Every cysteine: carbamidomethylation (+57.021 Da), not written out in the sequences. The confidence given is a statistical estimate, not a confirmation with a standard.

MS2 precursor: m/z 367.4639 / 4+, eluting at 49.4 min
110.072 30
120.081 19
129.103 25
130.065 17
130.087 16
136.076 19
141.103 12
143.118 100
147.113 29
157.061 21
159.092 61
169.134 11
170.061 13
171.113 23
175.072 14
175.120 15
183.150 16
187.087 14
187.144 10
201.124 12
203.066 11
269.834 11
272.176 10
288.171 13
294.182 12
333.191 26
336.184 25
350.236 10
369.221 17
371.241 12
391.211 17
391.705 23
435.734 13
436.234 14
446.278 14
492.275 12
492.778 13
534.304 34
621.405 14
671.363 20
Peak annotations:
y1 +K 147.113
y2 +W 333.191
y3 +L 446.278
y1-H2O 129.103
y1-NH3 130.087
a2 183.150
imm(H) 110.072
imm(Y) 136.076
imm(W) 159.092
Candidate sequences:
#1 PLHKYPVWLWK, probability 0.90
Mods: none
Formula: C76H107N17O13
Calculated monoisotopic mass: 1465.8234 Da
Precursor mass error: +2.1 ppm
Share of listed intensity explained: 29%
Backbone bonds with an ion: 3 of 10
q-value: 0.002
Protein: Large ribosomal subunit protein bL28m (MRPL28, Q13084)
Residues: 2-12
Organism: Homo sapiens
Measured neutral mass: 1465.826 Da
Order not shown by the fragments: P1-W8

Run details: Organisms in this study: Homo sapiens and Mus musculus. Experimental condition: strain: hiPSC-derived induced neurons; material: induced neurons; time: 3 weeks; extract: postsynaptic density fraction. The proteins were cleaved with trypsin. The fragmentation method was HCD, and the measurements were made on Q Exactive.